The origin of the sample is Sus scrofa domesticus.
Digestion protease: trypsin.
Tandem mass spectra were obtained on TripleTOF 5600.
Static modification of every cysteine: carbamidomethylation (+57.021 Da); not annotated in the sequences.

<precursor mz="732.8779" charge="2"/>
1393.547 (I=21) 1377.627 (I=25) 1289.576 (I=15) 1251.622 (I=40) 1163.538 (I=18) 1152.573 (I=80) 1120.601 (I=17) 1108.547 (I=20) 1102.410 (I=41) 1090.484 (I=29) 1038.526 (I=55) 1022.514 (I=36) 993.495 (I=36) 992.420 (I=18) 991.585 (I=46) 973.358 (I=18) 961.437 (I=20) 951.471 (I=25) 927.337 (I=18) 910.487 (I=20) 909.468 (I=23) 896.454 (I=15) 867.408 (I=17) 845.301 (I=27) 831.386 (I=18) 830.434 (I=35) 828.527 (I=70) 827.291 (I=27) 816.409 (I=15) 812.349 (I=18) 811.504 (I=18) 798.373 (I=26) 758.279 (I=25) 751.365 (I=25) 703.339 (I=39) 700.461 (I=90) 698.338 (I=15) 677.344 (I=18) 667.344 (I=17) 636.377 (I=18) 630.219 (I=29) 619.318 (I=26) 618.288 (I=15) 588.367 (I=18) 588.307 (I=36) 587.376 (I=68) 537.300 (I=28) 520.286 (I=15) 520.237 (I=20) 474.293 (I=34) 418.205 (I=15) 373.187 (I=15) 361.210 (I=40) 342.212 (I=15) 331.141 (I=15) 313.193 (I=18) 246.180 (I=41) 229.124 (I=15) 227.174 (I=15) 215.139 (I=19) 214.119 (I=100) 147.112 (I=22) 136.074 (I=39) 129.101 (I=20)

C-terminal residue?
K, lysine.

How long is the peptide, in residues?
The peptide is 12 residues long.

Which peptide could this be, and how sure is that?
VNVNECLVQYVK (99%)

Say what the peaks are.
y1-H2O	129.101
immonium Y	136.074
y1	147.112
b2	214.119
y2	246.180
b3	313.193
internal CLV	373.187
y4-NH3	520.286
y4	537.300
y5	636.377
b7-NH3	812.349
y7	909.468
y8	1038.526
y9	1152.573
y10	1251.622

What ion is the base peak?
The peak at m/z 214.119 comes from b2, that is, the first 2 residues (VN), charge 1+.